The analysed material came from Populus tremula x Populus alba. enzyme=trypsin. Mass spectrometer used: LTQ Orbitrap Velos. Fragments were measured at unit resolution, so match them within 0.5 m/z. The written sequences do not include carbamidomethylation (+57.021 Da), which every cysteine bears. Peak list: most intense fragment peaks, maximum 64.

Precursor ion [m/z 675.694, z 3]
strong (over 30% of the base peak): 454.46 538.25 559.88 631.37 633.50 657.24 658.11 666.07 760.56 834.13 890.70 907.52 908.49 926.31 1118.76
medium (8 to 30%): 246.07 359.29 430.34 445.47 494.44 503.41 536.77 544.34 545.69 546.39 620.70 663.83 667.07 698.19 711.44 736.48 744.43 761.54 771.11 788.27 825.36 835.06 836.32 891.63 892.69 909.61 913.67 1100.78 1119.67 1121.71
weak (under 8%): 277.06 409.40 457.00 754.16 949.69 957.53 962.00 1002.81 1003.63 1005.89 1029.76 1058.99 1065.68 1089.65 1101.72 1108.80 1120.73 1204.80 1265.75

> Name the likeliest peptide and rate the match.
{"VPVLETPDGPIFESNAIAR": "high, 98%"}

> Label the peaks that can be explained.
y2 (246.07), y3 (359.29), y4 (430.34), y5 (544.34), y6 (631.37), y7 (760.56), y8 (907.52), y14^2+ (744.43), b4 (409.40), b5 (538.25), b7 (736.48), b10^2+ (503.41), b11 (1118.76), b12 (1265.75), b12^2+ (633.50), b13^2+ (698.19), b16^2+ (834.13), b17^2+ (890.70), b18^2+ (926.31), b10-H2O^2+ (494.44), y8^2+ or b9^2+ (454.46), y7 M+1 (761.54), b11 M+1 (1119.67)

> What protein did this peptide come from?
Gamma class glutathione transferase EF1Bgamma1 (POPTR_019G077000, B9IQD1, Populus trichocarpa), residues 54 to 72; the same sequence is also encoded elsewhere (other genes: 4).

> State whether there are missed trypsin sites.
No site was missed.